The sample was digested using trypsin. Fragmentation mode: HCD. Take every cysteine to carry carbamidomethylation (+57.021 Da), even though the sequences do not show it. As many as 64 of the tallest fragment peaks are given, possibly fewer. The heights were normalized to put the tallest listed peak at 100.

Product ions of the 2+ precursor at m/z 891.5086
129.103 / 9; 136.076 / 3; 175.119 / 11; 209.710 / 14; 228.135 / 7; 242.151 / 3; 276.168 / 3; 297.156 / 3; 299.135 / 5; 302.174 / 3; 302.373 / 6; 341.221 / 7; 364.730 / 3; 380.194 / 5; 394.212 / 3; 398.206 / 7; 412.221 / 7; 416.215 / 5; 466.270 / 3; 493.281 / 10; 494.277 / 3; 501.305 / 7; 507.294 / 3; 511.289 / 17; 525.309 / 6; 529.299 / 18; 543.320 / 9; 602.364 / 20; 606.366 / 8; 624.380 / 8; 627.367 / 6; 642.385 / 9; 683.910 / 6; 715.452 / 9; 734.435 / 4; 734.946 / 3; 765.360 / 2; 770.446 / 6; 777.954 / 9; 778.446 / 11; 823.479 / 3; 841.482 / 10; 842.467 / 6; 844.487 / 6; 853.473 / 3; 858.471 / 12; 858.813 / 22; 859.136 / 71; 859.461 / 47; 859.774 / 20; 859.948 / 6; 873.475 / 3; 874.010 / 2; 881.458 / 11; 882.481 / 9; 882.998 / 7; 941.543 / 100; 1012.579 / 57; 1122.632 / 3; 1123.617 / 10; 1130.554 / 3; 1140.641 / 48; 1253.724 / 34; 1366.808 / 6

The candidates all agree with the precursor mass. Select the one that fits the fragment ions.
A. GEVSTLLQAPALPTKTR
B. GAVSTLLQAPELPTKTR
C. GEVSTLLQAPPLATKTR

Option B. b and y ions matched: 4 for A, 20 for B and 2 for C.

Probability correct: 0.99
Fragment assignments:
m/z 941.543: y(8)
m/z 1012.579: y(9)
m/z 1140.641: y(10)
m/z 1253.724: y(11)
m/z 602.364: y(5)
m/z 529.299: b(6)
m/z 511.289: b(6)-H2O
m/z 175.119: y(1)
m/z 841.482: b(9)
m/z 1123.617: y(10)-NH3
m/z 715.452: y(6)
m/z 642.385: b(7)
m/z 777.954: y(14)^2+
m/z 624.380: b(7)-H2O
m/z 882.998: p-NH3^2+
m/z 501.305: a(6)
m/z 228.135: b(3)
m/z 398.206: b(5)-H2O
m/z 770.446: b(8)
m/z 627.367: y(11)^2+
m/z 1366.808: y(12)
m/z 844.487: y(7)
m/z 683.910: y(12)^2+
m/z 416.215: b(5)
m/z 734.435: y(13)^2+
m/z 242.151: int(LQ)
m/z 823.479: b(9)-H2O
m/z 276.168: y(2)
m/z 302.174: int(STL)
m/z 1122.632: y(10)-H2O
m/z 297.156: b(4)-H2O